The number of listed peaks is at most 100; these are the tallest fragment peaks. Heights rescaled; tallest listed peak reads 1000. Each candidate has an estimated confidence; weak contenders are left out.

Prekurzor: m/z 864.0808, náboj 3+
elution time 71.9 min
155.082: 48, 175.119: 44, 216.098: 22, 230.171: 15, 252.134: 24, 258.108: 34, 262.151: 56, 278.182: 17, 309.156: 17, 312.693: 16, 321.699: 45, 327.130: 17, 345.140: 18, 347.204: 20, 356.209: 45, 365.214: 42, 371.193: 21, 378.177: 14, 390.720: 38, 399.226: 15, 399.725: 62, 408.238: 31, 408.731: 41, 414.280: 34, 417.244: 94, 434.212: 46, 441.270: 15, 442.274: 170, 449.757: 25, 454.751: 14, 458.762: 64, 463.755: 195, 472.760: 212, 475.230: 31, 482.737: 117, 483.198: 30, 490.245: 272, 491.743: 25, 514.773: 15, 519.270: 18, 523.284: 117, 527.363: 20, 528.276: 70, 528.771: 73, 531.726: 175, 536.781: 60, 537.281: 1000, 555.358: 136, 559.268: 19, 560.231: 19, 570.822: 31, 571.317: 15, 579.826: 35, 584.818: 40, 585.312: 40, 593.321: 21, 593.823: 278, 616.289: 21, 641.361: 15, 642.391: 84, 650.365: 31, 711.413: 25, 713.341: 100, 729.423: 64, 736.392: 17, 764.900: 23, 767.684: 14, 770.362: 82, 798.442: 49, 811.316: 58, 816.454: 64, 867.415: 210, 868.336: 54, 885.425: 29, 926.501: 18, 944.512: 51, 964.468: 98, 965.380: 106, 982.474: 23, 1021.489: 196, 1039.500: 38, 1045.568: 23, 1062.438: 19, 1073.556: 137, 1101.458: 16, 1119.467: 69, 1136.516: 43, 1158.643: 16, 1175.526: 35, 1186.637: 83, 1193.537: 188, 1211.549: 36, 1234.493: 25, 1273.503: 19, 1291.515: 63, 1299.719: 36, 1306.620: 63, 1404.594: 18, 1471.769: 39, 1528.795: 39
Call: [TMTpro]-HISSSQELLGDGPPGPGS[Phospho]PMSR
Confidence: almost certain, 99%
Mods: a TMTpro tag on the N-terminus and phosphorylation on S18
Chemical formula: C100[13C]7H174N29[15N]2O39PS
Calculated monoisotopic mass: 2589.2219 Da
Share of listed intensity explained: 85%
Bond coverage: 18 of 21
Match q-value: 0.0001
Organism: Mus musculus
Neutral mass: 2589.221 Da
Residues whose order the peaks leave open: P16-S18, P19-M20
What each peak is:
* 155.082 = internal GP
* 175.119 = y(1)
* 216.098 = internal SQ
* 252.134 = internal GPP
* 258.108 = internal QE
* 262.151 = y(2)
* 278.182 = b(2)^2+
* 309.156 = internal GPPG
* 312.693 = b(3)-H2O^2+
* 321.699 = b(3)^2+
* 327.130 = internal GDGP
* 345.140 = internal SQE
* 356.209 = b(4)-H2O^2+
* 365.214 = b(4)^2+
* 371.193 = internal QEL
* 399.226 = internal LLGD
* 399.725 = b(5)-H2O^2+
* 408.731 = b(5)^2+
* 414.280 = a(1)
* 434.212 = y(9)-H3PO4^2+
* 442.274 = b(1)
* 463.755 = b(6)-H2O^2+
* 472.760 = b(6)^2+
* 482.737 = y(10)-H3PO4^2+
* 483.198 = y(9)^2+
* 490.245 = y(4)
* 527.363 = a(2)
* 528.276 = b(7)-H2O^2+
* 528.771 = b(7)-NH3^2+
* 531.726 = y(10)^2+
* 537.281 = b(7)^2+
* 555.358 = b(2)
* 559.268 = y(5)-H3PO4
* 560.231 = y(11)^2+
* 584.818 = b(8)-H2O^2+
* 585.312 = b(8)-NH3^2+
* 593.823 = b(8)^2+
* 616.289 = y(6)-H3PO4
* 641.361 = b(9)-H2O^2+
* 642.391 = b(3)
* 650.365 = b(9)^2+
* 711.413 = b(4)-H2O
* 713.341 = y(7)-H3PO4
* 729.423 = b(4)
* 736.392 = b(11)^2+
* 764.900 = b(12)^2+
* 770.362 = y(8)-H3PO4
* 798.442 = b(5)-H2O
* 811.316 = y(7)
* 816.454 = b(5)
* 867.415 = y(9)-H3PO4
* 868.336 = y(8)
* 926.501 = b(6)-H2O
* 944.512 = b(6)
* 964.468 = y(10)-H3PO4
* 1021.489 = y(11)-H3PO4
* 1045.568 = a(7)
* 1062.438 = y(10)
* 1073.556 = b(7)
* 1101.458 = y(11)-H2O
* 1119.467 = y(11)
* 1136.516 = y(12)-H3PO4
* 1158.643 = a(8)
* 1186.637 = b(8)
* 1193.537 = y(13)-H3PO4
* 1234.493 = y(12)
* 1273.503 = y(13)-H2O
* 1291.515 = y(13)
* 1299.719 = b(9)
* 1306.620 = y(14)-H3PO4
* 1404.594 = y(14)
* 1471.769 = b(11)
* 1528.795 = b(12)

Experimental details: In terms of species, the sample is from Mus musculus. Protease used: trypsin. Fragmentation was carried out by HCD, with Orbitrap Fusion as the instrument.